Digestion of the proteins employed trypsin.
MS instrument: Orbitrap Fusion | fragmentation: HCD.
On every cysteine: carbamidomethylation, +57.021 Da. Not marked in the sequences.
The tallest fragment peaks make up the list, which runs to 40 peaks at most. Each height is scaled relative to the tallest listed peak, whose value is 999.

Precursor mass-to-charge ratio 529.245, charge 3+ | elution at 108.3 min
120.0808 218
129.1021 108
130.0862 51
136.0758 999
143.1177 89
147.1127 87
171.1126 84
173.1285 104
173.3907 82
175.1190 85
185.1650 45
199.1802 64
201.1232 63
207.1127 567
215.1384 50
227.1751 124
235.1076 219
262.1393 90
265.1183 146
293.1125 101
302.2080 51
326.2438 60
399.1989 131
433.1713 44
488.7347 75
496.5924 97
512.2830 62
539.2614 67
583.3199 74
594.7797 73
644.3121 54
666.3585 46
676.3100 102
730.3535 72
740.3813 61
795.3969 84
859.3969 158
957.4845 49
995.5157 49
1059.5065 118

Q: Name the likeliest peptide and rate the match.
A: YAYESIEM[+15.9949]ALHDK
Estimated probability: 99%

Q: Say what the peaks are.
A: 129.1021 = y1-H2O, 130.0862 = y1-NH3, 136.0758 = immonium Y, 147.1127 = y1, 173.1285 = int. SI-CO, 201.1232 = int. SI, 207.1127 = a2, 235.1076 = b2, 262.1393 = y2, 265.1183 = int. YE-CO, 293.1125 = int. YE, 399.1989 = y3, 512.2830 = y4, 583.3199 = y5, 594.7797 = y10^2, 644.3121 = y11-CH4SO^2, 666.3585 = y6-CH4SO, 676.3100 = y11^2, 730.3535 = y6, 795.3969 = y7-CH4SO, 859.3969 = y7, 995.5157 = y9-CH4SO, 1059.5065 = y9

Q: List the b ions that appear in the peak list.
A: b2.